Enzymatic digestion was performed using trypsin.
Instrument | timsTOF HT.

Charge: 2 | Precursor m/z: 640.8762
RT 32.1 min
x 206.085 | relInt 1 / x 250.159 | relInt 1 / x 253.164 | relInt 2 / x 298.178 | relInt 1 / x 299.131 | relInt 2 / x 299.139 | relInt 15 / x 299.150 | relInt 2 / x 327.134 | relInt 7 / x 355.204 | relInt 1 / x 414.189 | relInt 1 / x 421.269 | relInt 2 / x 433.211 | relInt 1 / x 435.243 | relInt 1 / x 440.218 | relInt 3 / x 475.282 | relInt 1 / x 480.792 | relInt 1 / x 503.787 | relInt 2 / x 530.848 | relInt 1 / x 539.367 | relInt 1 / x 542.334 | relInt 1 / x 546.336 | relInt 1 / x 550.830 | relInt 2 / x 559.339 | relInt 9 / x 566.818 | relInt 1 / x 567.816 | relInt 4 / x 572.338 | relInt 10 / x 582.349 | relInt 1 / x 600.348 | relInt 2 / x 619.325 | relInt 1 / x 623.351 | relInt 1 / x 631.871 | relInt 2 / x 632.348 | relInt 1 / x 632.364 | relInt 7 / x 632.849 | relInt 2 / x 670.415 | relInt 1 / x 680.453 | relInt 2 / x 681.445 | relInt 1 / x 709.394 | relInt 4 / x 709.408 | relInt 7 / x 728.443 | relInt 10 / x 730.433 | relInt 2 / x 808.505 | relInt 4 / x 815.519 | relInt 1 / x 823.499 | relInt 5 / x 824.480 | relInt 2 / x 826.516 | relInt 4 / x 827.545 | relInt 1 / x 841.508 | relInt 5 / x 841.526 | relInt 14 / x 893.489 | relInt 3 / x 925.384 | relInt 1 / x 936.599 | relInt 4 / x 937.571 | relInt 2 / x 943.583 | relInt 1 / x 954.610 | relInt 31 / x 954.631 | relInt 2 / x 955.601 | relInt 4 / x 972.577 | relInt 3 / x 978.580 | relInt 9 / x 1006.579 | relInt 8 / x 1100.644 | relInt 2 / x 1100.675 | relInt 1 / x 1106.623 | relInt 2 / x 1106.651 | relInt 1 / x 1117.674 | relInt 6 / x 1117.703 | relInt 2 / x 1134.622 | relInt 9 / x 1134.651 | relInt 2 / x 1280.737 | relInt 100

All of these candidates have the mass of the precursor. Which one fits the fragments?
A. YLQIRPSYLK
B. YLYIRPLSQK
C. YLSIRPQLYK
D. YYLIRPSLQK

D fits best.

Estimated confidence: 0.99
Explained peaks: 1280.737 -> precursor, 954.610 -> y8, 299.139 -> a2, 841.526 -> y7, 728.443 -> y6, 572.338 -> y5, 978.580 -> a8, 1134.622 -> b9, 559.339 -> y9²⁺, 1006.579 -> b8, 632.364 -> precursor-NH3²⁺, 709.408 -> b5, 327.134 -> b2, 1117.674 -> y9, 823.499 -> y7-H2O, 936.599 -> y8-H2O, 567.816 -> b9²⁺, 893.489 -> b7, 440.218 -> b3, 421.269 -> y7²⁺, 1100.644 -> y9-NH3, 937.571 -> y8-NH3, 550.830 -> y9-NH3²⁺, 631.871 -> precursor-H2O²⁺, 503.787 -> b8²⁺, 298.178 -> internal-PSL, 355.204 -> b5²⁺, 475.282 -> y4, 546.336 -> internal-YLIR